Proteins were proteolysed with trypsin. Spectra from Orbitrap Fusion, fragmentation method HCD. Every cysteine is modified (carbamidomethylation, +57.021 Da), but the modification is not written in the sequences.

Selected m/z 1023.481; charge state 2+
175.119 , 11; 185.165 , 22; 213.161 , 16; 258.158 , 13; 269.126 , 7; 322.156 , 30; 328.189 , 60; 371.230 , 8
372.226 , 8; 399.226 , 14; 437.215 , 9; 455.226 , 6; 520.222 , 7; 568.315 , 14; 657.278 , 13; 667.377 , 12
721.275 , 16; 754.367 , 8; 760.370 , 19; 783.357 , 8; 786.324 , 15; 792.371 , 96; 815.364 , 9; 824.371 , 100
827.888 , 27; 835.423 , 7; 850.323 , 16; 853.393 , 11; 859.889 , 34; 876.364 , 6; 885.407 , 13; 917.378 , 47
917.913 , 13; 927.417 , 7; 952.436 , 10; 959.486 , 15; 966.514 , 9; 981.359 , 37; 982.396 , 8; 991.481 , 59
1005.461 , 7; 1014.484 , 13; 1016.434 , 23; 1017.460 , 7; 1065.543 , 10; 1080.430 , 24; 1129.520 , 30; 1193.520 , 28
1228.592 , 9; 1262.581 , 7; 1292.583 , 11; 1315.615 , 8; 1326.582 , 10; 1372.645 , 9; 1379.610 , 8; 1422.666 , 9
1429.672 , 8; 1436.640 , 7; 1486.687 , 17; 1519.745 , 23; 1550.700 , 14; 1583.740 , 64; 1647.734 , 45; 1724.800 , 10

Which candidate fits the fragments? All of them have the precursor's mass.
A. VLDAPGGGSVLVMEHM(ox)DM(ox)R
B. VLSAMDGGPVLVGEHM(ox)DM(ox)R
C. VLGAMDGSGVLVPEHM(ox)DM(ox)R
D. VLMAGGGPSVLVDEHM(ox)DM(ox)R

The answer is A.

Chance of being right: 0.99
Peak annotations: y1 175.119; a2 185.165; b2 213.161; y2-CH4SO 258.158; int. PGGG 269.126; y2 322.156; b3 328.189; a4 371.230; b4 399.226; int. PGGGSV 455.226; y4-CH4SO 520.222; y5-CH4SO 657.278; y5 721.275; b9 754.367; y6-CH4SO 786.324; y15-CH4SO++ 792.371; y15-H2O++ 815.364; y15++ 824.371; y16-CH4SO++ 827.888; b10-H2O 835.423; y6 850.323; y16++ 859.889; b18-H2O++ 927.417; b11 966.514; y7 981.359; prec-CH4SO++ 991.481; prec-H2O++ 1014.484; y8-CH4SO 1016.434; y8 1080.430; y9-CH4SO 1129.520; y9 1193.520; y10-CH4SO 1228.592; y10 1292.583; y11-CH4SO 1315.615; y12-CH4SO 1372.645; y11 1379.610; y12 1436.640; y14-CH4SO 1486.687; y14 1550.700; y15-CH4SO 1583.740; y15 1647.734; b17 1724.800